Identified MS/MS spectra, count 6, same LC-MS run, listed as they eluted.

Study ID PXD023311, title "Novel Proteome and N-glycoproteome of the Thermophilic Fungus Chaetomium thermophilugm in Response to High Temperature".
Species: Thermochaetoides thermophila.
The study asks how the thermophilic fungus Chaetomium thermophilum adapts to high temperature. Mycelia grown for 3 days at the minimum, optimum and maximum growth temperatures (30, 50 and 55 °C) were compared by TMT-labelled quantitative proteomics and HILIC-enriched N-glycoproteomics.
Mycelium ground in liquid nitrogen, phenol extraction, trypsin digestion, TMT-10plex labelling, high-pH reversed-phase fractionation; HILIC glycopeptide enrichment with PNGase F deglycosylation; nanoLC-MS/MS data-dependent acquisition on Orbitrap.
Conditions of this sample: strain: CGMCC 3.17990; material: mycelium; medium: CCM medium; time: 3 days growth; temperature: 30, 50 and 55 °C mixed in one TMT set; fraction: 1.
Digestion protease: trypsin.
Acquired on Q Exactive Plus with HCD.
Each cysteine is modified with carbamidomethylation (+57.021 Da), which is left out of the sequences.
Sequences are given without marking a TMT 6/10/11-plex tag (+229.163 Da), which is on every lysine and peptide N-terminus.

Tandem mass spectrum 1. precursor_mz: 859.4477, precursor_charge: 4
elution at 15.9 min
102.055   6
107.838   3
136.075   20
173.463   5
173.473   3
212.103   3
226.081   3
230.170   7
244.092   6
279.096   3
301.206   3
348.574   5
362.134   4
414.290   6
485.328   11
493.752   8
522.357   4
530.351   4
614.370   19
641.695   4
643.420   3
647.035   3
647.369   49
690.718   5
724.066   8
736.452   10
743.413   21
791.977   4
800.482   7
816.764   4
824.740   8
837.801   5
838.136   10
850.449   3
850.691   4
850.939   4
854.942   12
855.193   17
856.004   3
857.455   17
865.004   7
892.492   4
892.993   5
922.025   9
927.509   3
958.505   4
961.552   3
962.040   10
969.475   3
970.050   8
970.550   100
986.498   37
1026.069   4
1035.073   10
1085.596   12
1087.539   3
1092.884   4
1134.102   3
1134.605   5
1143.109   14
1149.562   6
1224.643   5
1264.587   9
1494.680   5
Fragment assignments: 530.351 -> y3, 522.357 -> y5++, 348.574 -> y5+++, 643.420 -> y7++, 736.452 -> y9++, 800.482 -> y10++, 865.004 -> y11++, 922.025 -> y12++, 970.550 -> y13++, 647.369 -> y13+++, 1035.073 -> y14++, 1085.596 -> y15++, 724.066 -> y15+++, 1143.109 -> y16++, 1224.643 -> y17++, 816.764 -> y17+++, 301.206 -> b1, 414.290 -> b2, 485.328 -> b3, 614.370 -> b4, 743.413 -> b5, 857.455 -> b6, 986.498 -> b7, 1149.562 -> b8, 1264.587 -> b9, 1494.680 -> b11, 856.004 -> y11-H2O++, 961.552 -> y13-H2O++, 962.040 -> y13-NH3++, 1026.069 -> y14-H2O++, 1134.102 -> y16-H2O++, 1134.605 -> y16-NH3++, 969.475 -> b7-NH3, 958.505 -> a7, 854.942 -> prec-NH3++++, 212.103 -> internal PN, 226.081 -> internal EN-H2O, 244.092 -> internal EN, 279.096 -> internal YD, 102.055 -> immonium E, 136.075 -> immonium Y, 230.170 -> tag ion, 855.193 -> prec-NH3++++ isotope
Peptide matches:
1) ALAEENEYDTEPNEQGEIEKRPGK with an M+1 precursor 99%
Monoisotopic mass: 3432.7617 Da
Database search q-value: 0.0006
Stretches of unproven order: G16-E17, I18-E19, K20-R21, P22-K24

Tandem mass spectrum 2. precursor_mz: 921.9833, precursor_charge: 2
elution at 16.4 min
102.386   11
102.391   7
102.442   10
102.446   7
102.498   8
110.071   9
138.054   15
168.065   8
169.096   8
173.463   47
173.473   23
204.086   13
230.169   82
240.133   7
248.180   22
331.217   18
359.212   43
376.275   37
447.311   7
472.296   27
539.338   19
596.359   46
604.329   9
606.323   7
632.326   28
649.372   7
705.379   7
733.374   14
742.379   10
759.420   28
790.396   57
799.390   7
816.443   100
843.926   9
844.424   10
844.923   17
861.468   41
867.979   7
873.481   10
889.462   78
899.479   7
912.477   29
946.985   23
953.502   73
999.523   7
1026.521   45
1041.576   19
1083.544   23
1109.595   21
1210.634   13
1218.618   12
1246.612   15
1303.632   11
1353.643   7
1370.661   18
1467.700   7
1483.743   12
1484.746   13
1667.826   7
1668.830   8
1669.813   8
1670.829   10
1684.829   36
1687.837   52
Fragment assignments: 376.275 -> y1, 539.338 -> y2, 596.359 -> y3, 759.420 -> y4, 816.443 -> y5, 953.502 -> y6, 1109.595 -> y8, 1210.634 -> y9, 1370.661 -> y10, 1483.743 -> y11, 742.379 -> y11++, 359.212 -> b1, 472.296 -> b2, 632.326 -> b3, 733.374 -> b4, 790.396 -> b5, 889.462 -> b6, 1026.521 -> b7, 1083.544 -> b8, 1246.612 -> b9, 1303.632 -> b10, 1353.643 -> y10-NH3, 331.217 -> a1, 604.329 -> a3, 705.379 -> a4, 861.468 -> a6, 1218.618 -> a9, 912.477 -> prec-H2O++, 110.071 -> immonium H, 230.169 -> tag ion, 1484.746 -> y11 isotope
Peptide matches:
1) ELCTGVHGYGYK with an M+1 precursor 99%
Monoisotopic mass: 1840.9548 Da
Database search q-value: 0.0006
Stretches of unproven order: none

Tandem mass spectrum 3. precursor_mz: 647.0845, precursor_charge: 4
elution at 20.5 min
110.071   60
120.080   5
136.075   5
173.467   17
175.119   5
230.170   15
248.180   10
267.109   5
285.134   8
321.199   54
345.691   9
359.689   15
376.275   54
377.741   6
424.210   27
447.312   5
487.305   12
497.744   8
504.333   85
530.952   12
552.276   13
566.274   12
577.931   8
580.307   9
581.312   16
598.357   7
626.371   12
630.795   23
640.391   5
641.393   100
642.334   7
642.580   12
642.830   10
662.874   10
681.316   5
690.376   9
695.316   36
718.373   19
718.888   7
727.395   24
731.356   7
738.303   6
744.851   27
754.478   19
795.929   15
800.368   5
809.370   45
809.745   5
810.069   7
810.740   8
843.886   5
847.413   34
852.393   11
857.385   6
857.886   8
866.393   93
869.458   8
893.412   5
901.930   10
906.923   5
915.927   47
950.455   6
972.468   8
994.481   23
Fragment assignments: 376.275 -> y1, 504.333 -> y2, 641.393 -> y3, 321.199 -> y3++, 754.478 -> y4, 377.741 -> y4++, 598.357 -> y8++, 662.874 -> y9++, 727.395 -> y10++, 795.929 -> y11++, 530.952 -> y11+++, 869.458 -> y12++, 581.312 -> b3, 718.373 -> b4, 359.689 -> b4++, 847.413 -> b5, 424.210 -> b5++, 994.481 -> b6, 497.744 -> b6++, 566.274 -> b7++, 630.795 -> b8++, 695.316 -> b9++, 744.851 -> b10++, 809.370 -> b11++, 866.393 -> b12++, 577.931 -> b12+++, 915.927 -> b13++, 972.468 -> b14++, 487.305 -> y2-NH3, 718.888 -> y10-NH3++, 800.368 -> b11-H2O++, 857.385 -> b12-H2O++, 857.886 -> b12-NH3++, 906.923 -> b13-H2O++, 690.376 -> a4, 642.334 -> prec-H2O++++, 642.580 -> prec-NH3++++, 267.109 -> internal HE, 285.134 -> internal FH, 110.071 -> immonium H, 120.080 -> immonium F, 136.075 -> immonium Y, 230.170 -> tag ion, 642.830 -> prec-NH3++++ isotope
Peptide matches:
1) YTSHEFHEEVENVIHQK with an M+1 precursor 99%
Monoisotopic mass: 2583.3123 Da
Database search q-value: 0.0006
Stretches of unproven order: Y1-S3

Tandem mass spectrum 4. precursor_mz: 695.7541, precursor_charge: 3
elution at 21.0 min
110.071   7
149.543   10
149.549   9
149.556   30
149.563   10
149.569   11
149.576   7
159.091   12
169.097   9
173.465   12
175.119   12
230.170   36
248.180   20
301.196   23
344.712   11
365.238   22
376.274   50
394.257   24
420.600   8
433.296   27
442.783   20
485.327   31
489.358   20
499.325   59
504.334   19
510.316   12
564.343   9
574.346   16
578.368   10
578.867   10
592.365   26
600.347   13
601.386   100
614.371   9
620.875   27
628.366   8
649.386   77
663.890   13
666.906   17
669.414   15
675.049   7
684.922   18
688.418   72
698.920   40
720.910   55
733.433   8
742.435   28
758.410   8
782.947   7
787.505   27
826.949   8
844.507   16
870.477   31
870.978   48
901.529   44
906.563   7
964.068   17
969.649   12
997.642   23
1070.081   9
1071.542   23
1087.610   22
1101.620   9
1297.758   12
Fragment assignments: 376.274 -> y1, 433.296 -> y2, 504.334 -> y3, 601.386 -> y4, 301.196 -> y4++, 688.418 -> y5, 344.712 -> y5++, 844.507 -> y7, 901.529 -> y8, 1087.610 -> y9, 787.505 -> b3, 394.257 -> b3++, 442.783 -> b4++, 997.642 -> b5, 499.325 -> b5++, 592.365 -> b6++, 620.875 -> b7++, 1297.758 -> b8, 649.386 -> b8++, 698.920 -> b9++, 742.435 -> b10++, 733.433 -> b10-H2O++, 969.649 -> a5, 169.097 -> internal PA, 159.091 -> immonium W, 230.170 -> tag ion
Peptide matches:
1) KAEPIWGGVSPAGK with an M+1 precursor 99%
Monoisotopic mass: 2083.2398 Da
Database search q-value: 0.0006
Stretches of unproven order: K1-E3

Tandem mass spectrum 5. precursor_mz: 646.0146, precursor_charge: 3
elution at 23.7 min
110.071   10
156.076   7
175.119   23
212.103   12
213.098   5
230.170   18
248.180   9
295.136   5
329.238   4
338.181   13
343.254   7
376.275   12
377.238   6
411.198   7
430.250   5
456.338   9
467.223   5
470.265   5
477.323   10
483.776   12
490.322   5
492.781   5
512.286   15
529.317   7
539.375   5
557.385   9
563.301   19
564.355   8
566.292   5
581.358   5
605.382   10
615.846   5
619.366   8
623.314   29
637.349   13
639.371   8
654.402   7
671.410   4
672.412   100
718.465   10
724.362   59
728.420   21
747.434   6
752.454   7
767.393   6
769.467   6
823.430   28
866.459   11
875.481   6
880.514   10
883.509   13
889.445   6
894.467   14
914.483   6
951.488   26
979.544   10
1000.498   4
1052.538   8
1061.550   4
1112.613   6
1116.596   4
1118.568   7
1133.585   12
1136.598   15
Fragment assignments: 175.119 -> y1, 338.181 -> y2, 467.223 -> y3, 566.292 -> y4, 623.314 -> y5, 724.362 -> y6, 823.430 -> y7, 894.467 -> y8, 951.488 -> y9, 1052.538 -> y10, 343.254 -> b1, 456.338 -> b2, 557.385 -> b3, 672.412 -> b4, 769.467 -> b5, 883.509 -> b6, 1112.613 -> b9, 539.375 -> b3-H2O, 654.402 -> b4-H2O, 212.103 -> internal PN, 230.170 -> tag ion
Peptide matches:
1) LLTDPNTGAVTGVEYR with an M+1 precursor 99%
Monoisotopic mass: 1934.0312 Da
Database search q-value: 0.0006
Stretches of unproven order: none

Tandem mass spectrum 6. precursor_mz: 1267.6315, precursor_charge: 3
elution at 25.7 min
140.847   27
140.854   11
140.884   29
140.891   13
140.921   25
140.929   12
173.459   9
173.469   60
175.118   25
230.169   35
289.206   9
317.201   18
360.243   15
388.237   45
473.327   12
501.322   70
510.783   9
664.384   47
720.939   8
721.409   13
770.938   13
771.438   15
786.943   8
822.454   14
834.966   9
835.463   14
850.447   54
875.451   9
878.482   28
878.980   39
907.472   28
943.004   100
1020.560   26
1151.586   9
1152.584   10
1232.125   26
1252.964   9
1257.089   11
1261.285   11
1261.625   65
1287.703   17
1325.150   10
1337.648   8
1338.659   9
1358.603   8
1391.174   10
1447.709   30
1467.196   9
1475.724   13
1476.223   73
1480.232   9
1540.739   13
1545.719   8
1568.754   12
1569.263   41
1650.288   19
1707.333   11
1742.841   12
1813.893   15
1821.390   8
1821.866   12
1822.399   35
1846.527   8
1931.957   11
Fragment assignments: 175.118 -> y1, 1020.560 -> y11, 510.783 -> y11++, 1287.703 -> y14, 770.938 -> y16++, 834.966 -> y18++, 878.482 -> y19++, 943.004 -> y20++, 1232.125 -> y26++, 1325.150 -> y28++, 1475.724 -> y31++, 1568.754 -> y33++, 1650.288 -> y34++, 317.201 -> b1, 388.237 -> b2, 501.322 -> b3, 664.384 -> b4, 721.409 -> b5, 850.447 -> b6, 907.472 -> b7, 1151.586 -> b9, 1337.648 -> b11, 1257.089 -> b23++, 1467.196 -> y31-NH3++, 289.206 -> a1, 360.243 -> a2, 473.327 -> a3, 822.454 -> a6, 1261.285 -> prec-H2O+++, 1261.625 -> prec-NH3+++, 230.169 -> tag ion, 771.438 -> y16++ isotope, 835.463 -> y18++ isotope, 878.980 -> y19++ isotope, 1152.584 -> b9 isotope, 1338.659 -> b11 isotope, 1476.223 -> y31++ isotope, 1569.263 -> y33++ isotope
Peptide matches:
1) SALYGEGPFGESGGYVDESGAPRPGLPGPQAGPAGLR with an M+1 precursor 90%
Monoisotopic mass: 3798.8805 Da
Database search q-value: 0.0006
Stretches of unproven order: P8-F9, G10-E11, S12-D17, G20-A21, P22-R23, P24-L26, P27-L36